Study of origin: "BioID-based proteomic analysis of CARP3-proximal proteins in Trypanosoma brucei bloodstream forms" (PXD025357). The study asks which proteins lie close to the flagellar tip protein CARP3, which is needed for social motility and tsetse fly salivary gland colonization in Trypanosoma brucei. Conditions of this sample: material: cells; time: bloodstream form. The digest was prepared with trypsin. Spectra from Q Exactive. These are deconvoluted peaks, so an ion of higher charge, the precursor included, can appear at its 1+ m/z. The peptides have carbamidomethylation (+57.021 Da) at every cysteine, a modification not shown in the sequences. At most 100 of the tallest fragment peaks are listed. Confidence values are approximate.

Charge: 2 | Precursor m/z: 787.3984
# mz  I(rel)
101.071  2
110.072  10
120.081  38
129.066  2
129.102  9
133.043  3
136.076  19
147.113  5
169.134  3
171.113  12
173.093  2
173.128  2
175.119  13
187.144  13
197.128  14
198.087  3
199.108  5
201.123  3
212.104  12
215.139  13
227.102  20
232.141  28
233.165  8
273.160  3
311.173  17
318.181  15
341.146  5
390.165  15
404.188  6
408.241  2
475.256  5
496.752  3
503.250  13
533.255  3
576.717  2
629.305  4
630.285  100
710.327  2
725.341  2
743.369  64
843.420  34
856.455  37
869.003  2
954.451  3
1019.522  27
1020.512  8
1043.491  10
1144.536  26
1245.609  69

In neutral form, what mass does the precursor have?
It comes to 1572.782 Da, via (m/z − 1.00728) × 2.

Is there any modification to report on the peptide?
Modifications to report: none.

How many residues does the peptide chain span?
It contains 14 residues.

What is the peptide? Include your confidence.
  ITNPEYILPEGDGR, very high, 99%

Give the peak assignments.
y1	175.119
y2	232.141
y4	404.188
y6	630.285
y7	743.369
y8	856.455
y9	1019.522
y11	1245.609
b2	215.139
b2-H2O	197.128
b3-H2O	311.173
a2	187.144
internal-PE-CO	199.108
internal-NP	212.104
internal-PE	227.102
internal-NPE	341.146
internal-PEY	390.165
internal-PEYI	503.250
imm(Y)	136.076

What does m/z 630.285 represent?
That peak, m/z 630.285, is y6: the last 6 residues (PEGDGR), charge 1+.

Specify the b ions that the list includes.
b2.